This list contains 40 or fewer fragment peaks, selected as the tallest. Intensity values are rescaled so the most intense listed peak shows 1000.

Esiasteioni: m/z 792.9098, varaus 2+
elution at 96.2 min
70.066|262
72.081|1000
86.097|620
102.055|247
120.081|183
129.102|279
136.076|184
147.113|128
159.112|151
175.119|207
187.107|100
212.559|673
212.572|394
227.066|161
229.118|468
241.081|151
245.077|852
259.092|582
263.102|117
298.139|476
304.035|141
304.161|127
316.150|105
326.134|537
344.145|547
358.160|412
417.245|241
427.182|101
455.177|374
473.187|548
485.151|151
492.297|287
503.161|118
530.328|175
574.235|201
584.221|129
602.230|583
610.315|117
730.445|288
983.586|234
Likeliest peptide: EDVEEPGVSIILER
Certainty: secure, 99%
Modified residues: none; Precursor error: +0.5 ppm; Share of listed intensity explained: 76%; Source protein: DNA sliding clamp PCNA (CNAG_06079, J9VVL7); Position in protein: 275-288; Taxon: Cryptococcus neoformans; Precursor neutral mass: 1583.805 Da; Residues whose order the peaks leave open: E1-D2, P6-V8, S9-I10
Fragment annotation:
P immonium: 70.07
V immonium: 72.08
L/I immonium: 86.10
a1: 102.06
int. VS-CO: 159.11
y1: 175.12
int. VS: 187.11
b2-H2O: 227.07
int. VE: 229.12
int. EE-H2O: 241.08
b2: 245.08
int. EE: 259.09
y2: 304.16
a3: 316.15
b3-H2O: 326.13
b3: 344.15
int. VEE: 358.16
y3: 417.25
b4-H2O: 455.18
b4: 473.19
y9²⁺: 492.30
y4: 530.33
a5: 574.24
b5-H2O: 584.22
b5: 602.23
y6: 730.45
y9: 983.59

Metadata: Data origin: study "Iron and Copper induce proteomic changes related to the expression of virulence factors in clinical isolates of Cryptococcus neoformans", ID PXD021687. The analysed material came from Cryptococcus neoformans VNI. Conditions of this sample: strain: clinical isolate 2807 (VNI); material: cytoplasmic protein extract of yeast cells; medium: minimal medium. Enzyme: trypsin. The instrument used was Q Exactive HF.